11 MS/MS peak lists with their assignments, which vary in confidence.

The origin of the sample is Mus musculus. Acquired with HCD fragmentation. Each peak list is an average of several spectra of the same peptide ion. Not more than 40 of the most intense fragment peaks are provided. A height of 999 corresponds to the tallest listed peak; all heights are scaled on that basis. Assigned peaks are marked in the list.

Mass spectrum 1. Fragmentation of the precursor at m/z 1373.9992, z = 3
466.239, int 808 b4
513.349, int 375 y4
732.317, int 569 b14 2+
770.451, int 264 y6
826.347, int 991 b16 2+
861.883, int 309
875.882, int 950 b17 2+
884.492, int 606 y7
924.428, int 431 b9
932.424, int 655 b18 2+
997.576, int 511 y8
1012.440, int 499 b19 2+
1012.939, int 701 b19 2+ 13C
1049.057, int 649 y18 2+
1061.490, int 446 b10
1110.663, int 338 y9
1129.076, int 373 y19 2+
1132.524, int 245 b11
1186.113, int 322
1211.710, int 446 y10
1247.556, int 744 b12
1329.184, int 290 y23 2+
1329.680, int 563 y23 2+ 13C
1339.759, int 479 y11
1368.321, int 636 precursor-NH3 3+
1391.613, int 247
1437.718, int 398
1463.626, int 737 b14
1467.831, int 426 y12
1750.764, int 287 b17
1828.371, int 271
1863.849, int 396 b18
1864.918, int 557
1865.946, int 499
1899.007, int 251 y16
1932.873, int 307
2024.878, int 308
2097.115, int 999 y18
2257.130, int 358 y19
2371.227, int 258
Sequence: RPPDAGGC(+57.02)LHADTDMGVLC(+57.02)PTGC(+57.02)TLQQTLLNQERPIK (confidence 0.99)
Elemental formula: C171H283N53O57S4

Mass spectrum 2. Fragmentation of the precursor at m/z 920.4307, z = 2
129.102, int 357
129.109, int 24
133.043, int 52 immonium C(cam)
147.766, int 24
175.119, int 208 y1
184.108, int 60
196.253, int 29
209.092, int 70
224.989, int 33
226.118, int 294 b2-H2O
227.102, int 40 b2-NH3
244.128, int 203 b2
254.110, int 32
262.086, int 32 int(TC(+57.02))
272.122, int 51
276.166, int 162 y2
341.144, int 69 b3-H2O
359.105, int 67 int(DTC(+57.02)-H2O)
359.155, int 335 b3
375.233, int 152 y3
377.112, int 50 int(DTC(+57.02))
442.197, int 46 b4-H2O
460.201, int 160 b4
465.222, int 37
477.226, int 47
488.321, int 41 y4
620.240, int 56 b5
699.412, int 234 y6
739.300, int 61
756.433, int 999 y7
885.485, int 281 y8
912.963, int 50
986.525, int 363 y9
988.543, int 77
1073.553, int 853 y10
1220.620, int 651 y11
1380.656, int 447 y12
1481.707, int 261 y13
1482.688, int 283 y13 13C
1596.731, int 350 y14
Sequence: DKDTC(+57.02)FSTEGPNLVTR (confidence 0.99)
Elemental formula: C76H122N22O29S

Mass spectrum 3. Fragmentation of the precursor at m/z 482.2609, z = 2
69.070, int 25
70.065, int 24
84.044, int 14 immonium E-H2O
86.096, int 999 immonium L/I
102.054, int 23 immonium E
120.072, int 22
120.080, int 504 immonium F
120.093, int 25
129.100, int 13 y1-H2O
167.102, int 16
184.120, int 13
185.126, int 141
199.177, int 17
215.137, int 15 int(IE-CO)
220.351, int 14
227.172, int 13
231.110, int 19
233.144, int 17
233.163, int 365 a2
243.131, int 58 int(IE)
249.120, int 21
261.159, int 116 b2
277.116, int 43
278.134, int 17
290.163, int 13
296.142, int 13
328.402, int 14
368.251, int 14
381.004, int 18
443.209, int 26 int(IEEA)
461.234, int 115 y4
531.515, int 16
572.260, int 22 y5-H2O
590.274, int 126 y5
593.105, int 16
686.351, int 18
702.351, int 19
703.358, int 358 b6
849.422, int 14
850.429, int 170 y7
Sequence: LFIEEANK (confidence 0.99)
Elemental formula: C44H70N10O14

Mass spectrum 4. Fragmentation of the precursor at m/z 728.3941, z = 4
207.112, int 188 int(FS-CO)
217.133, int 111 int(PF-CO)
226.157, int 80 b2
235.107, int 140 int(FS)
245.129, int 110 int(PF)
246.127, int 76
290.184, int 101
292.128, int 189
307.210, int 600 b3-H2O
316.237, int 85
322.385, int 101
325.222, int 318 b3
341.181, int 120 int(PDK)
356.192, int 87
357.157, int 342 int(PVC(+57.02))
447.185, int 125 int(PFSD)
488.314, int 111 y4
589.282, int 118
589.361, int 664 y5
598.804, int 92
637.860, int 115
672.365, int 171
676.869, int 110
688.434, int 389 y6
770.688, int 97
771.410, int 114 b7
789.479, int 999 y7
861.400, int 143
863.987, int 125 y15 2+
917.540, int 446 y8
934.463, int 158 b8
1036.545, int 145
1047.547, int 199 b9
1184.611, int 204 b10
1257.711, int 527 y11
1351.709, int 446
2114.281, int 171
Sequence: KPVPFSDYIHPVC(+57.02)LPDKQTVTSLLR (confidence 0.99)
Elemental formula: C133H212N34O37S

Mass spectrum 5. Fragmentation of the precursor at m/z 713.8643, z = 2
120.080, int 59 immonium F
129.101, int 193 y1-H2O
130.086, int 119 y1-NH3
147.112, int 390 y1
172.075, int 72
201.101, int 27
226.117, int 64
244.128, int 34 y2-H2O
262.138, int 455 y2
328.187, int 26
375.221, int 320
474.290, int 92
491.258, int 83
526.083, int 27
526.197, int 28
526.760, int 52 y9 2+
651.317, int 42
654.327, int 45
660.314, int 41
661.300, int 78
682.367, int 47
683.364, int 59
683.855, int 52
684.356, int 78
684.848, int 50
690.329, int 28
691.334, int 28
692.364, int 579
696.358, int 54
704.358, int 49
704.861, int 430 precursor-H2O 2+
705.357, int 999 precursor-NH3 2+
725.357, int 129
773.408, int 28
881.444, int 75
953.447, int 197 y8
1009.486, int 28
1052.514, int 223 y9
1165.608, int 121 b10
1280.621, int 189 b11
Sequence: FNIVTINEFSDK (confidence 0.90)
Elemental formula: C65H99N15O21

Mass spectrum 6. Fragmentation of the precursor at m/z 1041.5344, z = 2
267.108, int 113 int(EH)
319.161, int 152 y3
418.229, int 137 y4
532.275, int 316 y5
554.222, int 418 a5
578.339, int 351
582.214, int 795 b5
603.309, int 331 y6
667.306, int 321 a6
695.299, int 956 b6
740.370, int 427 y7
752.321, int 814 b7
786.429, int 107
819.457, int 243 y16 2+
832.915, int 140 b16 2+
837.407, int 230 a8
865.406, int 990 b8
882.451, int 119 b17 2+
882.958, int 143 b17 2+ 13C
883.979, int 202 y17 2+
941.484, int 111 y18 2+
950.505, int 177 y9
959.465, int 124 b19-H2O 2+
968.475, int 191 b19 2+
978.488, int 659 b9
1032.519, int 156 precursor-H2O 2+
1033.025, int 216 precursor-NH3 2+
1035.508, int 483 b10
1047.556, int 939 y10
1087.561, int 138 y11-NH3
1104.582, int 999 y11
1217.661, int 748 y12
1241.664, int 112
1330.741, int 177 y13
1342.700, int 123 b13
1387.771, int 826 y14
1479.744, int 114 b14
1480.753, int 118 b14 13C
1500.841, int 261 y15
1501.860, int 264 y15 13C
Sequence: AEDEHLGILGPPIHANVGDK (confidence 0.99)
Elemental formula: C91H144N26O30

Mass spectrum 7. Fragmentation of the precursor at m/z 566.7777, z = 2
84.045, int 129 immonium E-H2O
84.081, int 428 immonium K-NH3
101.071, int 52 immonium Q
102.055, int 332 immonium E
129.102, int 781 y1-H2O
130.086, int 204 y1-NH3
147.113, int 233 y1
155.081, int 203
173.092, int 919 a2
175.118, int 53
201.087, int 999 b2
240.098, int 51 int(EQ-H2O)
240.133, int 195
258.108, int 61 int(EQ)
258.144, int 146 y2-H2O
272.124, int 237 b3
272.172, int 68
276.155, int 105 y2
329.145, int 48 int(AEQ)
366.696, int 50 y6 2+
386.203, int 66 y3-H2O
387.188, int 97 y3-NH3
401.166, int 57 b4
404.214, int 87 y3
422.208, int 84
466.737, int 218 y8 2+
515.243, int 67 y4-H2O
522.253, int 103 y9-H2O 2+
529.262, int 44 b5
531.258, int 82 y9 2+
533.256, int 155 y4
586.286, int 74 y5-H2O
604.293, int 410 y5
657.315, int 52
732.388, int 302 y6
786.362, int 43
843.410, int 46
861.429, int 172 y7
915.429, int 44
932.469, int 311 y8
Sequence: AEAEKAEQEK (confidence 0.99)
Elemental formula: C46H77N13O20

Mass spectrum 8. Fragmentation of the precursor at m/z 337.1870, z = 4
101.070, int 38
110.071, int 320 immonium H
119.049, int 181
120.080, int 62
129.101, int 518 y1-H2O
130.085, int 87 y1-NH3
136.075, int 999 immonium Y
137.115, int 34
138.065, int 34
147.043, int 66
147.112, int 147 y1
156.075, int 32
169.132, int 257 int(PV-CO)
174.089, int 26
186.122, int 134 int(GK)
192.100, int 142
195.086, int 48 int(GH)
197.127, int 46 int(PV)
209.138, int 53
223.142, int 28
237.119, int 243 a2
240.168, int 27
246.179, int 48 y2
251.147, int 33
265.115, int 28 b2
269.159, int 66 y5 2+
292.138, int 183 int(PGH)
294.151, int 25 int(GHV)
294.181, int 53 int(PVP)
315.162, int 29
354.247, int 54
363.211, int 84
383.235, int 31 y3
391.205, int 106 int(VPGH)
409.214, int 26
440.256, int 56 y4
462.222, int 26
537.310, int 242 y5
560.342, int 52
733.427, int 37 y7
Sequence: YTYGKPVPGHVK (confidence 0.99)
Elemental formula: C64H96N16O16

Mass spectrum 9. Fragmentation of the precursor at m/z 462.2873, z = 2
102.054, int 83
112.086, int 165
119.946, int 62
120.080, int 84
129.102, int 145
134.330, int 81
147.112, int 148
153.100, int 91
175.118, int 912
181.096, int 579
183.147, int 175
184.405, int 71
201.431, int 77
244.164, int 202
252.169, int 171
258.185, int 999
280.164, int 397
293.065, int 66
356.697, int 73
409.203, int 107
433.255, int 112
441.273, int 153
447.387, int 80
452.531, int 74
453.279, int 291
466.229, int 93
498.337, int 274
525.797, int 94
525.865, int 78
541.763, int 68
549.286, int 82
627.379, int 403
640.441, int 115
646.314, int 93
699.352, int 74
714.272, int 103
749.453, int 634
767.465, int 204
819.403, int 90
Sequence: no reliable match

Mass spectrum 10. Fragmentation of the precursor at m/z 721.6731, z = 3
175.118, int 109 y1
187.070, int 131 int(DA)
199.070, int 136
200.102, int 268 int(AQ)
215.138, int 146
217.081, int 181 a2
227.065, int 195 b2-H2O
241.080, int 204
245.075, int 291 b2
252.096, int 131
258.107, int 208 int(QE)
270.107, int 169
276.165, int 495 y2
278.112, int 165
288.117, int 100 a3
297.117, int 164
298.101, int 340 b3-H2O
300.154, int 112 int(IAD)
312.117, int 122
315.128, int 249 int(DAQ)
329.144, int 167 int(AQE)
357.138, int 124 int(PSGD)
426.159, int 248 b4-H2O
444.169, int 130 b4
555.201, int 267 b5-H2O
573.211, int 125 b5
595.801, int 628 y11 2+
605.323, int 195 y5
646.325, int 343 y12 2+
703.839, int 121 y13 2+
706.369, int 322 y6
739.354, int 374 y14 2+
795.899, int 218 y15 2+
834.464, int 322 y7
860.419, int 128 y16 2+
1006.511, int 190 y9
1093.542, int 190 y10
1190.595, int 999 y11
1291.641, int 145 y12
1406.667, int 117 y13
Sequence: EDAQEIADTPSGDKTSLETR (confidence 0.99)
Elemental formula: C87H143N25O39

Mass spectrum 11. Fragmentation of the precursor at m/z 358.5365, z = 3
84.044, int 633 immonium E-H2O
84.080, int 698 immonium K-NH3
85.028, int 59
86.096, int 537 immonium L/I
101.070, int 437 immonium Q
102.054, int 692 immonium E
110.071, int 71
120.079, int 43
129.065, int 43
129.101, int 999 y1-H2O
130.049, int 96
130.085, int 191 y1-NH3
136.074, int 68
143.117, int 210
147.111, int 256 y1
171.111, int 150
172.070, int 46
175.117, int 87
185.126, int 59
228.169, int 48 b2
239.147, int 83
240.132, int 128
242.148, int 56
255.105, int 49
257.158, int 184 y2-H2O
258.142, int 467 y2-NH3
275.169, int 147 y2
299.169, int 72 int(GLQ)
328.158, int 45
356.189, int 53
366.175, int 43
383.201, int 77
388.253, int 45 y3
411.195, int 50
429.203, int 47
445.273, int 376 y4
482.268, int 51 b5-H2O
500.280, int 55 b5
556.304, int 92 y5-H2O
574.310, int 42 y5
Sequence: VKGNTEGLQK (confidence 0.99)
Elemental formula: C45H80N14O16